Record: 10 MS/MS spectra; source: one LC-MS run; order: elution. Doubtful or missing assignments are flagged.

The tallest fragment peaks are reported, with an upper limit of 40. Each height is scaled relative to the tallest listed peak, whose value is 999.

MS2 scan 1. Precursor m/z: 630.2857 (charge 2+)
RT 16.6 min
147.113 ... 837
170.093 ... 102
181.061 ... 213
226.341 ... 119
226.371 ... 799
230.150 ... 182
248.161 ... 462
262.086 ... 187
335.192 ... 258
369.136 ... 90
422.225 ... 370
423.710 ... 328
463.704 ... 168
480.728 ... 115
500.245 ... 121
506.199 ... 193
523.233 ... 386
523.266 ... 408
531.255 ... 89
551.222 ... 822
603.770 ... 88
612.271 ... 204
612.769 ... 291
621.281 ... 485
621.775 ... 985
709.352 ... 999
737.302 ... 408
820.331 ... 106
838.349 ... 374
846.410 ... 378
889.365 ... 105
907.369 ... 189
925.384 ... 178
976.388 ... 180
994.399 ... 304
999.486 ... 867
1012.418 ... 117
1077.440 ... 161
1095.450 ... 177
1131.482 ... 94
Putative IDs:
* (pyro)-QSTNHWTSSTK, probability 99%
What each peak is:
147.113 ... 837 y1
170.093 ... 102 unassigned
181.061 ... 213 b2-H2O
226.341 ... 119 unassigned
226.371 ... 799 unassigned
230.150 ... 182 y2-H2O
248.161 ... 462 y2
262.086 ... 187 unassigned
335.192 ... 258 y3
369.136 ... 90 unassigned
422.225 ... 370 y4
423.710 ... 328 y7^2
463.704 ... 168 unassigned
480.728 ... 115 y8^2
500.245 ... 121 unassigned
506.199 ... 193 unassigned
523.233 ... 386 unassigned
523.266 ... 408 unassigned
531.255 ... 89 y9^2
551.222 ... 822 b5
603.770 ... 88 unassigned
612.271 ... 204 unassigned
612.769 ... 291 unassigned
621.281 ... 485 precursor-H2O^2
621.775 ... 985 precursor-NH3^2
709.352 ... 999 y6
737.302 ... 408 b6
820.331 ... 106 b7-H2O
838.349 ... 374 b7
846.410 ... 378 y7
889.365 ... 105 unassigned
907.369 ... 189 b8-H2O
925.384 ... 178 b8
976.388 ... 180 unassigned
994.399 ... 304 b9-H2O
999.486 ... 867 unassigned
1012.418 ... 117 b9
1077.440 ... 161 unassigned
1095.450 ... 177 b10-H2O
1131.482 ... 94 unassigned

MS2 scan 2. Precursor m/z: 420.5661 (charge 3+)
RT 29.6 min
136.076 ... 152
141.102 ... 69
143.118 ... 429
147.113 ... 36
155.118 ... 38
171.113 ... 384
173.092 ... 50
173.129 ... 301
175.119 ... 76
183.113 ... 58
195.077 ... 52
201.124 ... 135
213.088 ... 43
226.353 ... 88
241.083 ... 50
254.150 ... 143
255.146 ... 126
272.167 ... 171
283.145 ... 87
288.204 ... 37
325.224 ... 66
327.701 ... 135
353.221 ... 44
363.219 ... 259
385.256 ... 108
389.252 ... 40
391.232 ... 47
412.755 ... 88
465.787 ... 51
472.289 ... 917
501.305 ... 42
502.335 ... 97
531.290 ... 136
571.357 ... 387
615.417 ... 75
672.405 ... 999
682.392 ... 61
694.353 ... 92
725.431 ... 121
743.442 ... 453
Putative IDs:
* EEASDLLLNKK, probability 90%
What each peak is:
136.076 ... 152 unassigned
141.102 ... 69 unassigned
143.118 ... 429 unassigned
147.113 ... 36 y1
155.118 ... 38 unassigned
171.113 ... 384 unassigned
173.092 ... 50 unassigned
173.129 ... 301 unassigned
175.119 ... 76 unassigned
183.113 ... 58 unassigned
195.077 ... 52 unassigned
201.124 ... 135 unassigned
213.088 ... 43 unassigned
226.353 ... 88 unassigned
241.083 ... 50 b2-H2O
254.150 ... 143 unassigned
255.146 ... 126 unassigned
272.167 ... 171 unassigned
283.145 ... 87 unassigned
288.204 ... 37 unassigned
325.224 ... 66 unassigned
327.701 ... 135 unassigned
353.221 ... 44 unassigned
363.219 ... 259 unassigned
385.256 ... 108 unassigned
389.252 ... 40 y3
391.232 ... 47 unassigned
412.755 ... 88 unassigned
465.787 ... 51 y8^2
472.289 ... 917 unassigned
501.305 ... 42 y9^2
502.335 ... 97 y4
531.290 ... 136 unassigned
571.357 ... 387 unassigned
615.417 ... 75 y5
672.405 ... 999 unassigned
682.392 ... 61 unassigned
694.353 ... 92 unassigned
725.431 ... 121 unassigned
743.442 ... 453 unassigned

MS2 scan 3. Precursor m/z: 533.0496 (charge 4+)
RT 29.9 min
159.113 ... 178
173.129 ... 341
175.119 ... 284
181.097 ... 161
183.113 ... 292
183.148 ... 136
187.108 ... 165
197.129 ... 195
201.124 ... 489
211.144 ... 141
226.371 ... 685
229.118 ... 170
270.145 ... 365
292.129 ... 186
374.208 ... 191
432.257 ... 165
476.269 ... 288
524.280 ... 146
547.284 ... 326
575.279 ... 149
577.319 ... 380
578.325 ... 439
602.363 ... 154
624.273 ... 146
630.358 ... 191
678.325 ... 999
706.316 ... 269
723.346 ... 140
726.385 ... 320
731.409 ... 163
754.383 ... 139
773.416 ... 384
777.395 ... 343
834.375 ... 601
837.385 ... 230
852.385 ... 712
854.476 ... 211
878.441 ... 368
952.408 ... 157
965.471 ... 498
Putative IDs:
* IPSAPVIPTHQASVTTERPK, probability 60%
* another sequence or form, probability 40%
What each peak is:
159.113 ... 178 unassigned
173.129 ... 341 unassigned
175.119 ... 284 unassigned
181.097 ... 161 unassigned
183.113 ... 292 unassigned
183.148 ... 136 a2
187.108 ... 165 unassigned
197.129 ... 195 unassigned
201.124 ... 489 unassigned
211.144 ... 141 b2
226.371 ... 685 unassigned
229.118 ... 170 unassigned
270.145 ... 365 unassigned
292.129 ... 186 unassigned
374.208 ... 191 unassigned
432.257 ... 165 unassigned
476.269 ... 288 unassigned
524.280 ... 146 unassigned
547.284 ... 326 unassigned
575.279 ... 149 unassigned
577.319 ... 380 unassigned
578.325 ... 439 unassigned
602.363 ... 154 unassigned
624.273 ... 146 unassigned
630.358 ... 191 y5
678.325 ... 999 unassigned
706.316 ... 269 unassigned
723.346 ... 140 unassigned
726.385 ... 320 y13^2
731.409 ... 163 y6
754.383 ... 139 unassigned
773.416 ... 384 unassigned
777.395 ... 343 unassigned
834.375 ... 601 unassigned
837.385 ... 230 unassigned
852.385 ... 712 unassigned
854.476 ... 211 unassigned
878.441 ... 368 unassigned
952.408 ... 157 unassigned
965.471 ... 498 unassigned

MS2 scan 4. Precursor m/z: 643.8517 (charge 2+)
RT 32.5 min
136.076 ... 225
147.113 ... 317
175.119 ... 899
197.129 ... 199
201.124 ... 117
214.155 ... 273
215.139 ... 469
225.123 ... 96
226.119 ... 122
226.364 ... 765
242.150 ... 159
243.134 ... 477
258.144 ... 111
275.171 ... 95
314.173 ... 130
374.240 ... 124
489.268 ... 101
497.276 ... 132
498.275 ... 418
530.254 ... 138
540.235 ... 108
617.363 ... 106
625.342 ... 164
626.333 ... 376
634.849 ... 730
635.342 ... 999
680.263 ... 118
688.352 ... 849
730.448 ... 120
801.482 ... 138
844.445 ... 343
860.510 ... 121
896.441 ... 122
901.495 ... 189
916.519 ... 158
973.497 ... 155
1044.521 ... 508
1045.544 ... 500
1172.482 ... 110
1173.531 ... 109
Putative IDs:
* QLEDALKDVQK, probability 99%
What each peak is:
136.076 ... 225 unassigned
147.113 ... 317 y1
175.119 ... 899 unassigned
197.129 ... 199 unassigned
201.124 ... 117 unassigned
214.155 ... 273 a2
215.139 ... 469 unassigned
225.123 ... 96 b2-NH3
226.119 ... 122 unassigned
226.364 ... 765 unassigned
242.150 ... 159 b2
243.134 ... 477 unassigned
258.144 ... 111 y2-NH3
275.171 ... 95 y2
314.173 ... 130 unassigned
374.240 ... 124 y3
489.268 ... 101 y4
497.276 ... 132 unassigned
498.275 ... 418 unassigned
530.254 ... 138 unassigned
540.235 ... 108 b5-NH3
617.363 ... 106 y5
625.342 ... 164 unassigned
626.333 ... 376 unassigned
634.849 ... 730 precursor-H2O^2
635.342 ... 999 precursor-NH3^2
680.263 ... 118 unassigned
688.352 ... 849 unassigned
730.448 ... 120 y6
801.482 ... 138 y7
844.445 ... 343 unassigned
860.510 ... 121 unassigned
896.441 ... 122 b8-NH3
901.495 ... 189 unassigned
916.519 ... 158 y8
973.497 ... 155 unassigned
1044.521 ... 508 unassigned
1045.544 ... 500 y9
1172.482 ... 110 unassigned
1173.531 ... 109 unassigned

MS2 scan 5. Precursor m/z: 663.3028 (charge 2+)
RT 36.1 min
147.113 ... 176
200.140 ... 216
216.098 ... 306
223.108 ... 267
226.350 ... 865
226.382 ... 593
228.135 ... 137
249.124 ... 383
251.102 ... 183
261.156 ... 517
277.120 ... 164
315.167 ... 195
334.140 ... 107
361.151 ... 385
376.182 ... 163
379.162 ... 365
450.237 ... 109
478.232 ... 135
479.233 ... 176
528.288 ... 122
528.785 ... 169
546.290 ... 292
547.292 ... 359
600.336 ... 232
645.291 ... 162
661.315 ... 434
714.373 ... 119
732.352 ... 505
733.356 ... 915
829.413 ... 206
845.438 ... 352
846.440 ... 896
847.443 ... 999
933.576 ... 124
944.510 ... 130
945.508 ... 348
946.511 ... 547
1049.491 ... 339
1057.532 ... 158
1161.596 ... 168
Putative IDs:
* FEGYDNPENLK, probability 90%
What each peak is:
147.113 ... 176 y1
200.140 ... 216 unassigned
216.098 ... 306 unassigned
223.108 ... 267 unassigned
226.350 ... 865 unassigned
226.382 ... 593 unassigned
228.135 ... 137 unassigned
249.124 ... 383 a2
251.102 ... 183 unassigned
261.156 ... 517 unassigned
277.120 ... 164 b2
315.167 ... 195 unassigned
334.140 ... 107 b3
361.151 ... 385 unassigned
376.182 ... 163 unassigned
379.162 ... 365 unassigned
450.237 ... 109 unassigned
478.232 ... 135 unassigned
479.233 ... 176 unassigned
528.288 ... 122 unassigned
528.785 ... 169 unassigned
546.290 ... 292 unassigned
547.292 ... 359 unassigned
600.336 ... 232 y5
645.291 ... 162 unassigned
661.315 ... 434 unassigned
714.373 ... 119 y6
732.352 ... 505 unassigned
733.356 ... 915 unassigned
829.413 ... 206 y7
845.438 ... 352 unassigned
846.440 ... 896 unassigned
847.443 ... 999 unassigned
933.576 ... 124 unassigned
944.510 ... 130 unassigned
945.508 ... 348 unassigned
946.511 ... 547 unassigned
1049.491 ... 339 y9
1057.532 ... 158 unassigned
1161.596 ... 168 unassigned

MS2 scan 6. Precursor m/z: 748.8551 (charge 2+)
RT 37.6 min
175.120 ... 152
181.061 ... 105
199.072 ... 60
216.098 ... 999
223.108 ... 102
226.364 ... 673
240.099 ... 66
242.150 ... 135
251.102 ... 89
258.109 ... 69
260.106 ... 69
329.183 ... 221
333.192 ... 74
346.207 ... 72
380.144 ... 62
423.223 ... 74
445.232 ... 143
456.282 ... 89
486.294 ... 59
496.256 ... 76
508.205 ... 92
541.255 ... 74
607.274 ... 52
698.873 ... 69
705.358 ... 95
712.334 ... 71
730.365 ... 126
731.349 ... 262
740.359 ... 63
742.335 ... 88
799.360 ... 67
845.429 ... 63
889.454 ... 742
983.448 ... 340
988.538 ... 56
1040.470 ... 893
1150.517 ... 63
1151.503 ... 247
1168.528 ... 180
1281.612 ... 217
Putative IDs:
* SQLQGPSSSEYWK, probability 99%
What each peak is:
175.120 ... 152 unassigned
181.061 ... 105 unassigned
199.072 ... 60 b2-NH3
216.098 ... 999 b2
223.108 ... 102 unassigned
226.364 ... 673 unassigned
240.099 ... 66 unassigned
242.150 ... 135 int QL
251.102 ... 89 unassigned
258.109 ... 69 unassigned
260.106 ... 69 unassigned
329.183 ... 221 b3
333.192 ... 74 y2
346.207 ... 72 unassigned
380.144 ... 62 int SEY
423.223 ... 74 unassigned
445.232 ... 143 unassigned
456.282 ... 89 unassigned
486.294 ... 59 unassigned
496.256 ... 76 y3
508.205 ... 92 unassigned
541.255 ... 74 unassigned
607.274 ... 52 unassigned
698.873 ... 69 unassigned
705.358 ... 95 unassigned
712.334 ... 71 y5
730.365 ... 126 unassigned
731.349 ... 262 unassigned
740.359 ... 63 unassigned
742.335 ... 88 unassigned
799.360 ... 67 y6
845.429 ... 63 unassigned
889.454 ... 742 unassigned
983.448 ... 340 y8
988.538 ... 56 unassigned
1040.470 ... 893 y9
1150.517 ... 63 y10-H2O
1151.503 ... 247 y10-NH3
1168.528 ... 180 y10
1281.612 ... 217 y11

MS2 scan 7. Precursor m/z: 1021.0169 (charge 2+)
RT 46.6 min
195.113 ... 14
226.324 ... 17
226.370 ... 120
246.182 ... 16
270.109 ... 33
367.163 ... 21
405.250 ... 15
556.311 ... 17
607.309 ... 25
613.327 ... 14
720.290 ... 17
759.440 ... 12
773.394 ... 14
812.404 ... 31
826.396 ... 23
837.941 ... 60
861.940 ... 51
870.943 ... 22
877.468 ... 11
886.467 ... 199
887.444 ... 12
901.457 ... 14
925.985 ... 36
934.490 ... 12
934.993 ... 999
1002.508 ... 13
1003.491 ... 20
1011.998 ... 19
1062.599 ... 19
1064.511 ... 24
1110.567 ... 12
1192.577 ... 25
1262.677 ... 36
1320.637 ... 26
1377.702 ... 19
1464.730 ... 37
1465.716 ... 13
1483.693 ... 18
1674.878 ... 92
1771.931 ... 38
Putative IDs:
* GDPPPISDAEFRPSSEIVK, probability 90%
What each peak is:
195.113 ... 14 int PP
226.324 ... 17 unassigned
226.370 ... 120 unassigned
246.182 ... 16 y2
270.109 ... 33 b3
367.163 ... 21 b4
405.250 ... 15 int PPPI
556.311 ... 17 unassigned
607.309 ... 25 int PPPISD
613.327 ... 14 unassigned
720.290 ... 17 unassigned
759.440 ... 12 unassigned
773.394 ... 14 unassigned
812.404 ... 31 unassigned
826.396 ... 23 unassigned
837.941 ... 60 y15^2
861.940 ... 51 unassigned
870.943 ... 22 unassigned
877.468 ... 11 y16-H2O^2
886.467 ... 199 y16^2
887.444 ... 12 unassigned
901.457 ... 14 unassigned
925.985 ... 36 y17-H2O^2
934.490 ... 12 unassigned
934.993 ... 999 y17^2
1002.508 ... 13 unassigned
1003.491 ... 20 unassigned
1011.998 ... 19 unassigned
1062.599 ... 19 y9
1064.511 ... 24 unassigned
1110.567 ... 12 unassigned
1192.577 ... 25 unassigned
1262.677 ... 36 y11
1320.637 ... 26 unassigned
1377.702 ... 19 y12
1464.730 ... 37 y13
1465.716 ... 13 unassigned
1483.693 ... 18 unassigned
1674.878 ... 92 y15
1771.931 ... 38 y16

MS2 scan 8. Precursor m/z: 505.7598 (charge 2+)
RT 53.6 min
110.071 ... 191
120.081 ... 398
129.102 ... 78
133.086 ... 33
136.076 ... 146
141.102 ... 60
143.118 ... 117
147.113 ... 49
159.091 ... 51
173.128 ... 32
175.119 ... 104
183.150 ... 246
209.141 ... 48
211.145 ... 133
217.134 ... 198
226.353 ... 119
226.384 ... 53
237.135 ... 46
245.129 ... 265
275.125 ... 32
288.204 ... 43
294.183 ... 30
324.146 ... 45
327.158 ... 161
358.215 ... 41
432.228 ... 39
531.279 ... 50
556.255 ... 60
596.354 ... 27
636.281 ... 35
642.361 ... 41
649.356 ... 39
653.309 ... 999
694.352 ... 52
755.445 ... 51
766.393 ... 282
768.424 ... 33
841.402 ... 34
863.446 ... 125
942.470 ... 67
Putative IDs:
* FPLPSMYR, probability 99%
What each peak is:
110.071 ... 191 unassigned
120.081 ... 398 Imm-F
129.102 ... 78 unassigned
133.086 ... 33 unassigned
136.076 ... 146 Imm-Y
141.102 ... 60 unassigned
143.118 ... 117 unassigned
147.113 ... 49 unassigned
159.091 ... 51 unassigned
173.128 ... 32 unassigned
175.119 ... 104 y1
183.150 ... 246 int PL-CO
209.141 ... 48 unassigned
211.145 ... 133 int PL
217.134 ... 198 a2
226.353 ... 119 unassigned
226.384 ... 53 unassigned
237.135 ... 46 unassigned
245.129 ... 265 b2
275.125 ... 32 unassigned
288.204 ... 43 unassigned
294.183 ... 30 unassigned
324.146 ... 45 unassigned
327.158 ... 161 y5^2
358.215 ... 41 b3
432.228 ... 39 y7^2
531.279 ... 50 unassigned
556.255 ... 60 y4
596.354 ... 27 unassigned
636.281 ... 35 y5-NH3
642.361 ... 41 unassigned
649.356 ... 39 unassigned
653.309 ... 999 y5
694.352 ... 52 unassigned
755.445 ... 51 unassigned
766.393 ... 282 y6
768.424 ... 33 unassigned
841.402 ... 34 unassigned
863.446 ... 125 y7
942.470 ... 67 unassigned

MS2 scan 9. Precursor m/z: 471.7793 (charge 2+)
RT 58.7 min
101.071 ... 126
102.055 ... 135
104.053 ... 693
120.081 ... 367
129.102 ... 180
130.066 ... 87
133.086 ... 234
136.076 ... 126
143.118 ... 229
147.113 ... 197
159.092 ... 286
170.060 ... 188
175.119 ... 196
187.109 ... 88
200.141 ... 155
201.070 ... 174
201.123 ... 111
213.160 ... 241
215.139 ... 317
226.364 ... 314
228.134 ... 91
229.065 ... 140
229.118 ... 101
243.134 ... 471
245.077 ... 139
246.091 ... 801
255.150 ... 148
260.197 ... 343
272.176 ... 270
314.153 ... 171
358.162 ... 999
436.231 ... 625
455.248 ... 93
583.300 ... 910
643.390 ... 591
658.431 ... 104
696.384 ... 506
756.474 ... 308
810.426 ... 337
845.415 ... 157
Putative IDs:
* WLGNLLAR, probability 90%
What each peak is:
101.071 ... 126 unassigned
102.055 ... 135 unassigned
104.053 ... 693 unassigned
120.081 ... 367 unassigned
129.102 ... 180 unassigned
130.066 ... 87 unassigned
133.086 ... 234 unassigned
136.076 ... 126 unassigned
143.118 ... 229 unassigned
147.113 ... 197 unassigned
159.092 ... 286 Imm-W
170.060 ... 188 unassigned
175.119 ... 196 y1
187.109 ... 88 unassigned
200.141 ... 155 unassigned
201.070 ... 174 unassigned
201.123 ... 111 unassigned
213.160 ... 241 unassigned
215.139 ... 317 unassigned
226.364 ... 314 unassigned
228.134 ... 91 unassigned
229.065 ... 140 unassigned
229.118 ... 101 unassigned
243.134 ... 471 unassigned
245.077 ... 139 unassigned
246.091 ... 801 unassigned
255.150 ... 148 unassigned
260.197 ... 343 unassigned
272.176 ... 270 a2
314.153 ... 171 unassigned
358.162 ... 999 unassigned
436.231 ... 625 unassigned
455.248 ... 93 unassigned
583.300 ... 910 unassigned
643.390 ... 591 y6
658.431 ... 104 unassigned
696.384 ... 506 unassigned
756.474 ... 308 y7
810.426 ... 337 unassigned
845.415 ... 157 unassigned
Probably co-isolated: MNIFGGFR (2+), giving 246.09 b2, 436.23 y4, 583.30 y5, 696.38 y6, 810.43 y7

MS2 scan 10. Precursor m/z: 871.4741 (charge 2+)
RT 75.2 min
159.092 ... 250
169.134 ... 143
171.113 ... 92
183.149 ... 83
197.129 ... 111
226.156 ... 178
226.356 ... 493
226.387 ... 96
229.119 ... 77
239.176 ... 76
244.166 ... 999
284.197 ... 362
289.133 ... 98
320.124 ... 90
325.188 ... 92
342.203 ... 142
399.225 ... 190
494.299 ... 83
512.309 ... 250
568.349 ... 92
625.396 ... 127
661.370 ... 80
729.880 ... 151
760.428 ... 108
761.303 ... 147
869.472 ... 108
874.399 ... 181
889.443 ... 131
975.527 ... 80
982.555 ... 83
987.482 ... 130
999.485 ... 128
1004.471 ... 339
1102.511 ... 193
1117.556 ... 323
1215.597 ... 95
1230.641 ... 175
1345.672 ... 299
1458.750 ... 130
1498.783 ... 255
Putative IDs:
* LGILDLLDEEC(cam)KVPK, probability 99%
What each peak is:
159.092 ... 250 unassigned
169.134 ... 143 int VP-CO
171.113 ... 92 b2
183.149 ... 83 unassigned
197.129 ... 111 int VP
226.156 ... 178 y2-H2O
226.356 ... 493 unassigned
226.387 ... 96 unassigned
229.119 ... 77 int LD
239.176 ... 76 unassigned
244.166 ... 999 y2
284.197 ... 362 b3
289.133 ... 98 int C(cam)K
320.124 ... 90 unassigned
325.188 ... 92 unassigned
342.203 ... 142 int ILD
399.225 ... 190 int GILD
494.299 ... 83 b5-H2O
512.309 ... 250 b5
568.349 ... 92 unassigned
625.396 ... 127 b6
661.370 ... 80 unassigned
729.880 ... 151 y12^2
760.428 ... 108 unassigned
761.303 ... 147 unassigned
869.472 ... 108 unassigned
874.399 ... 181 unassigned
889.443 ... 131 y7
975.527 ... 80 unassigned
982.555 ... 83 b9
987.482 ... 130 unassigned
999.485 ... 128 unassigned
1004.471 ... 339 y8
1102.511 ... 193 unassigned
1117.556 ... 323 y9
1215.597 ... 95 unassigned
1230.641 ... 175 y10
1345.672 ... 299 y11
1458.750 ... 130 y12
1498.783 ... 255 b13

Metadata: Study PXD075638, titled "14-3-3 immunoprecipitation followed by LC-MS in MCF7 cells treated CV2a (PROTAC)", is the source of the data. Source species: Homo sapiens. The study tests whether a molecular glue-based PROTAC (CV2a), linking a 14-3-3/ERα stabilizer to a VHL ligand, stabilizes the 14-3-3/ERα complex in cells. MCF7 cells were treated with vehicle (DMSO) or 10 µM CV2a for 6 or 24 h, and endogenous 14-3-3 was immunoprecipitated and its interactors were profiled by label-free LC-MS/MS. The sample: strain: MCF7; material: cells; extract: pan-14-3-3 immunoprecipitation. The protease here was trypsin. Mass spectrometer: Orbitrap Exploris 480. Fragmentation method: HCD.